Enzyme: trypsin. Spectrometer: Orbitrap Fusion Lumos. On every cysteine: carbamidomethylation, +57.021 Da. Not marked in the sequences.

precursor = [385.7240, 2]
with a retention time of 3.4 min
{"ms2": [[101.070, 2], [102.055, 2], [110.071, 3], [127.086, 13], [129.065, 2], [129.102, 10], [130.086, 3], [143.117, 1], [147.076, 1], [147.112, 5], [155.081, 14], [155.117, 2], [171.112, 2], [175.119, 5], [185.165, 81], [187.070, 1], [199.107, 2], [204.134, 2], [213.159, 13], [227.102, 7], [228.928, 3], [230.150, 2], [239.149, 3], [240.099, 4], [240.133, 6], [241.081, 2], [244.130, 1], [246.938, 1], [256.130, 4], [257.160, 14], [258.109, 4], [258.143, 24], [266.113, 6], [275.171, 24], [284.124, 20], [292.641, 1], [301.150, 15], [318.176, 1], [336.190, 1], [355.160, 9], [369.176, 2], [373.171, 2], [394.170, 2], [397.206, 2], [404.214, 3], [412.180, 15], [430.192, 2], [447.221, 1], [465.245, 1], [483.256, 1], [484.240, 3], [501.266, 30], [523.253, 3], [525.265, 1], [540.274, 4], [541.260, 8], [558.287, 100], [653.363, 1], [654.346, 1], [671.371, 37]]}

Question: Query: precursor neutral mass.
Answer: Mass (neutral) 769.433 Da, computed as (m/z − 1.00728) × 2.

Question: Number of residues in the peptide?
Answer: 7 residues.

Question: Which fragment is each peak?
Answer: {"immonium Q": 101.070, "immonium E": 102.055, "int GP-CO": 127.086, "y1-H2O": 129.102, "y1-NH3": 130.086, "int LG-CO": 143.117, "y1": 147.112, "int GP": 155.081, "int LG": 171.112, "a2": 185.165, "int PE-CO": 199.107, "b2": 213.159, "int PE": 227.102, "int EQ-H2O": 240.099, "y2-H2O": 257.160, "int EQ": 258.109, "y2-NH3": 258.143, "int GPE-H2O": 266.113, "y2": 275.171, "int GPE": 284.124, "y6^2": 336.190, "int PEQ": 355.160, "int LGPE": 397.206, "y3": 404.214, "int GPEQ": 412.180, "y4-H2O": 483.256, "y4-NH3": 484.240, "y4": 501.266, "y5-H2O": 540.274, "y5-NH3": 541.260, "y5": 558.287, "y6-H2O": 653.363, "y6-NH3": 654.346, "y6": 671.371}

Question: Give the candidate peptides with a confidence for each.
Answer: VLGPEQK
ID confidence: 0.99

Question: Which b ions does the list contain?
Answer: b2.

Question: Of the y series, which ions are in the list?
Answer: y1, y2, y3, y4, y5 and y6.

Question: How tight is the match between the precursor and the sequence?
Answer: A theoretical m/z of 385.7240 puts the error at +0.1 ppm.